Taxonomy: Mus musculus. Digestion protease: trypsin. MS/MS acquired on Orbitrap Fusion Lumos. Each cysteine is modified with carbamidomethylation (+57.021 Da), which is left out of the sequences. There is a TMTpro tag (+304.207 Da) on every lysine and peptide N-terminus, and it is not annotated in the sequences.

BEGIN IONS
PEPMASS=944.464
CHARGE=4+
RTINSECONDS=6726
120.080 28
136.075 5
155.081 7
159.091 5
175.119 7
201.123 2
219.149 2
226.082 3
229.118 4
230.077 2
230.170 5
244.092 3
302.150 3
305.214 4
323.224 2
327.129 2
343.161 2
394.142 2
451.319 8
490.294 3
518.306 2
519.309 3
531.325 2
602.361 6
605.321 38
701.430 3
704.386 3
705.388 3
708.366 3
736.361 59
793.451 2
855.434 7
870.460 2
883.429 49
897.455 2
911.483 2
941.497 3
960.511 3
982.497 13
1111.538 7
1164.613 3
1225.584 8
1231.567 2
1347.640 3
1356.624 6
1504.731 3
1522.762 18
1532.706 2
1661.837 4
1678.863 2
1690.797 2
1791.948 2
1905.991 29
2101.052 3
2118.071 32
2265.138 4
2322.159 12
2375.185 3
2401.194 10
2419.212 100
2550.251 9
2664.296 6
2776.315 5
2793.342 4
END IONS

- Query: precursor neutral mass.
  The neutral mass is 3773.827 Da, from (m/z − 1.00728) × 4.

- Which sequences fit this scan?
  GGADMFVENMPGFPDNIRPSSSGGYWVAAATIR [confident, 99%]

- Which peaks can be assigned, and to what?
  - 120.080: imm(F)
- 136.075: imm(Y)
- 155.081: PG internal
- 159.091: imm(W)
- 175.119: y1
- 201.123: VE-CO internal
- 226.082: EN-H2O internal
- 229.118: VE internal
- 230.077: DN internal
- 244.092: EN internal
- 302.150: PGF internal
- 305.214: whole tag
- 327.129: PDN internal
- 343.161: VEN internal
- 394.142: DMF internal
- 490.294: b3
- 531.325: y5
- 602.361: y6
- 605.321: b4
- 701.430: y7
- 708.366: a5
- 736.361: b5
- 855.434: a6
- 883.429: b6
- 982.497: b7
- 1111.538: b8
- 1164.613: y11
- 1225.584: b9
- 1356.624: b10
- 1522.762: y15
- 1661.837: y16-NH3
- 1678.863: y16
- 1791.948: y17
- 1905.991: y18
- 2101.052: y20-NH3
- 2118.071: y20
- 2265.138: y21
- 2322.159: y22
- 2401.194: y23-H2O
- 2419.212: y23
- 2550.251: y24
- 2664.296: y25
- 2776.315: y26-NH3
- 2793.342: y26

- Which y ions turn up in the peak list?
  y1, y5, y6, y7, y11, y15, y16, y17, y18, y20, y21, y22, y23, y24, y25 and y26.

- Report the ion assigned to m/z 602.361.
  m/z 602.361 = y6; the last 6 residues (AAATIR), charge 1+.